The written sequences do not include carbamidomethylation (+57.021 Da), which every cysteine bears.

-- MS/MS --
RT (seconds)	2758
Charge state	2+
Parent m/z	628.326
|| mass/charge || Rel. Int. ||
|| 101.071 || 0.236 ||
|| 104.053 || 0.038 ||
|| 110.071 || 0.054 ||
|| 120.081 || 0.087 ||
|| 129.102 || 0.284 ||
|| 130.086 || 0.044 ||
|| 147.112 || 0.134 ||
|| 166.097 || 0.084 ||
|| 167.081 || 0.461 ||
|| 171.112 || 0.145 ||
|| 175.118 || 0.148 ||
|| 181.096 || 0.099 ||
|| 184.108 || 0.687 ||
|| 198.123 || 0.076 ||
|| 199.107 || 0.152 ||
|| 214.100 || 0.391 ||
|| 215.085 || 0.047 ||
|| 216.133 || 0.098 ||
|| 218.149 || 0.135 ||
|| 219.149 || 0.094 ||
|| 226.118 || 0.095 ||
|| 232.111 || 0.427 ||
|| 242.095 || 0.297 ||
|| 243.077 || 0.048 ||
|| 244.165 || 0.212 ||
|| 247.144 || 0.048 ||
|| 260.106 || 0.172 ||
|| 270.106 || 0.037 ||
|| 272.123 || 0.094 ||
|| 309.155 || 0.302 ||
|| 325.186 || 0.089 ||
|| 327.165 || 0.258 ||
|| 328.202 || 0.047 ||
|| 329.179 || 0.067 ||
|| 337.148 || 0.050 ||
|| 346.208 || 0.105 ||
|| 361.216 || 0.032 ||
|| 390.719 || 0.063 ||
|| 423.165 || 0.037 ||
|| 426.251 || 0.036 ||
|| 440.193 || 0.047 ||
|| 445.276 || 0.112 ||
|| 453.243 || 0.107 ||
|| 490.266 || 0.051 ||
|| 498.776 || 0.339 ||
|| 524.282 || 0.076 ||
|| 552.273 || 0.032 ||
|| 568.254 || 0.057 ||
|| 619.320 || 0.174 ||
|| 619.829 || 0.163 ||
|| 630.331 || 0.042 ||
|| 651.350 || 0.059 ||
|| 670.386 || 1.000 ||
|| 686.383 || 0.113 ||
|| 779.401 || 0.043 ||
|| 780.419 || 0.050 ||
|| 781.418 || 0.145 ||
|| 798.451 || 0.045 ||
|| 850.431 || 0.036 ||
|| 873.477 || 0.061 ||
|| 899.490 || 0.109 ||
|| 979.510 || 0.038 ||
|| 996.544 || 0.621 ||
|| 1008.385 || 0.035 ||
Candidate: QMPTQPQVQAK [0.99]
Mods: none
Elemental formula: C53H90N16O17S
Monoisotopic mass: 1254.6391 Da
From protein: Histone acetyltransferase p300 (EP300, Q09472)
Protein positions: 479-489
Order not fixed by the main ion series: Q1-M2, P6-Q7
Ions assigned:
147.11 y(1)
218.15 y(2)
346.21 y(3)
445.28 y(4)
670.39 y(6)
798.45 y(7)
899.49 y(8)
996.54 y(9)
498.78 y(9)²⁺
260.11 b(2)
129.10 y(1)-H2O
130.09 y(1)-NH3
329.18 y(3)-NH3
781.42 y(7)-NH3
979.51 y(9)-NH3
490.27 y(9)-NH3²⁺
242.10 b(2)-H2O
243.08 b(2)-NH3
440.19 b(4)-H2O
568.25 b(5)-H2O
101.07 a(1)
232.11 a(2)
619.32 prec-H2O²⁺
171.11 internal PT-CO
181.10 internal PT-H2O
198.12 internal QP-CO
199.11 internal PT
226.12 internal QP
309.16 internal PTQ-H2O
325.19 internal PQV
327.17 internal PTQ
453.24 internal QPQV
524.28 internal PQVQA
552.27 internal PTQPQ
104.05 imm M

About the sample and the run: The sample was obtained from Homo sapiens. Conditions of this sample: strain: K562; treatment: none (nuclear proteome); extract: nuclear extract, FASP digest; method: label-free, SAX fractionation; fraction: SAX pH 11. Ions fragmented via HCD.